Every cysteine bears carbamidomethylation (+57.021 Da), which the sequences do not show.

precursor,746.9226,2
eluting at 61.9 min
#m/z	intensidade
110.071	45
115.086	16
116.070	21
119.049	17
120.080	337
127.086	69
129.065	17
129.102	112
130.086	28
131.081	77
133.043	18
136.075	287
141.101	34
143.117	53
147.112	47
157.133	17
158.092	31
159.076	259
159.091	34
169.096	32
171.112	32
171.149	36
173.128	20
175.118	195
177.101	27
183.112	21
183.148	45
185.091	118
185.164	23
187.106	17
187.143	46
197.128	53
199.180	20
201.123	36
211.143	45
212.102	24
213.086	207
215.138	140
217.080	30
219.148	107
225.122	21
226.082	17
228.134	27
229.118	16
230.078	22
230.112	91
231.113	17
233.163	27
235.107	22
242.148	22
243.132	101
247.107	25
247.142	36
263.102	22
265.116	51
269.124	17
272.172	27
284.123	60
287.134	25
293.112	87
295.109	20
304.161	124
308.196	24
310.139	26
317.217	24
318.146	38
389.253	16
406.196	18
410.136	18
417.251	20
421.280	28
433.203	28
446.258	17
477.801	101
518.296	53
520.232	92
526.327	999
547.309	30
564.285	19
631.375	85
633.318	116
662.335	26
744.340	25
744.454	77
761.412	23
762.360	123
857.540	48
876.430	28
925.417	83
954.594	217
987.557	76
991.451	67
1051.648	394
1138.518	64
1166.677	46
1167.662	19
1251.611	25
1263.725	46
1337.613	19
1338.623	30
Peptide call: SAAPDPPLILTLER
Match probability: 99%
Calculated monoisotopic mass: 1491.8297 Da; Intensity explained: 55%; Bond coverage: 11 of 13; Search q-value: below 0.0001; Protein match: CRAL-TRIO domain-containing protein (PHATRDRAFT_44341, B7FTS0); Residues: 130-143
Peak annotations:
526.327 y9^2
1051.648 y9
159.076 b2
954.594 y8
213.086 int PD
175.118 y1
215.138 int LT
304.161 y2
185.091 int PD-CO
477.801 y8^2
230.112 b3
631.375 y5
744.454 y6
131.081 a2
284.123 int APD
518.296 y4
197.128 int LT-H2O
857.540 y7
1263.725 y11
1166.677 y10
187.143 int LT-CO
183.148 int PL-CO
211.143 int PL
141.101 int AP-CO
169.096 int AP
158.092 y1-NH3
421.280 int PPLI
310.139 int PDP
287.134 y2-NH3
212.102 b3-H2O
308.196 int PPL
Probably co-isolated: ELLFDDVDTEGLK, charge 2, m/z 747.37; its peaks: y1 147.112, b2 243.132, y3 317.217, y4 446.258, y5 547.309, y6 662.335, y8 876.430, y9 991.451, y10 1138.518, y11 1251.611

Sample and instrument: The biological source of the sample is Phaeodactylum tricornutum. The sample: material: cells. enzyme=trypsin. Data were collected on Q Exactive Plus.